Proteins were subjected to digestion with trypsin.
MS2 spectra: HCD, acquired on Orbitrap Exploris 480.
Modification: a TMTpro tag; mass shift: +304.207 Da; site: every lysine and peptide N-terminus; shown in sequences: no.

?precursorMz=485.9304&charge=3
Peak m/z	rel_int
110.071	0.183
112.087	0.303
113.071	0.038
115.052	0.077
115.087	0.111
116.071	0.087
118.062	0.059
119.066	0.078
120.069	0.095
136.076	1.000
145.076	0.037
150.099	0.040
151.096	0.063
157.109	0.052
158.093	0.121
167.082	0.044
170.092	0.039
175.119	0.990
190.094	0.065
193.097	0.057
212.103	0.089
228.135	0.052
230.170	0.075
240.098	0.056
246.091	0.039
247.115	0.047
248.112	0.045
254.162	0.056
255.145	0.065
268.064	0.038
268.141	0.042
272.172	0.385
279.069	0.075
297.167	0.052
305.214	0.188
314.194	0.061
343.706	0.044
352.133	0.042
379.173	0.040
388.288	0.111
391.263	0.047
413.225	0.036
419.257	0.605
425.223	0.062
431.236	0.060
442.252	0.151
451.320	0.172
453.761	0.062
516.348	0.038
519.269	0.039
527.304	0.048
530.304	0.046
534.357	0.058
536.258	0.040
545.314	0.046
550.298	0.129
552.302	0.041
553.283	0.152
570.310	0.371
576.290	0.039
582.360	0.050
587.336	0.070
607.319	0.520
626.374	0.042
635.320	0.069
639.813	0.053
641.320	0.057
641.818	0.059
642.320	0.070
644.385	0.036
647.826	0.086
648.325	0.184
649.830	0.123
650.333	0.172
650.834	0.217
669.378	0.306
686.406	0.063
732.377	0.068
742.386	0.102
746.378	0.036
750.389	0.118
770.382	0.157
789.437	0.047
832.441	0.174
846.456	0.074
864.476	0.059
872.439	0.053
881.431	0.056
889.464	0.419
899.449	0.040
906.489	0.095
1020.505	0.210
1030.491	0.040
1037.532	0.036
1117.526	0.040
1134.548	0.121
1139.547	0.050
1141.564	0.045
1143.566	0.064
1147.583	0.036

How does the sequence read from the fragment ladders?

Precursor record: m/z 485.9304 | charge 3+ | neutral mass 1454.769 Da.

The y series goes from the C-terminus, and its starting value is water plus a proton (19.018):
y1 175.119: +156.101 = R
y ion 587.336: +412.217 = residues not identified by this step
y ion 686.406: +99.070 = V
y ion 906.489: +220.083 = perhaps G + Y (order unknown)
y ion 1037.532: +131.043 = M
Difference between MH+ and the last y ion: 418.24 = N with the terminal +304.21

Reading the b ions from the N-terminus, with a proton (1.007) as the start:
b1 419.257: +418.250 = N with the terminal +304.21
b2 550.298: +131.041 = M
b3 607.319: +57.021 = G
b4 770.382: +163.063 = Y

Reading, N- to C-terminus: NMGYV<412.217>R (unresolved stretches are given as masses).

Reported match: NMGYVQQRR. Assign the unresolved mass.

- QQR: calculated 412.218, observed 412.217
Total: 1454.774 Da calculated, 1454.769 Da from the precursor.

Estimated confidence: confident
Peak assignments: 136.076 is immonium Y, 175.119 is y1+, 419.257 is b1+, 607.319 is b3+, 889.464 is y7-NH3+, 570.310 is y4-NH3+, 669.378 is y5-NH3+, 112.087 is immonium R-NH3, 1020.505 is y8-NH3+, 305.214 is cleaved tag, 832.441 is y6-NH3+, 770.382 is b4+, 442.252 is y3-NH3+, 550.298 is b2+, 158.093 is y1-NH3+, 742.386 is a4+, 906.489 is y7+, 587.336 is y4+, 686.406 is y5+, 314.194 is y2-NH3+, 157.109 is y1-H2O+, 228.135 is int VQ, 391.263 is a1+, 343.706 is y5++, 352.133 is int MGY, 519.269 is y8++, 1037.532 is y8+, 413.225 is int QQR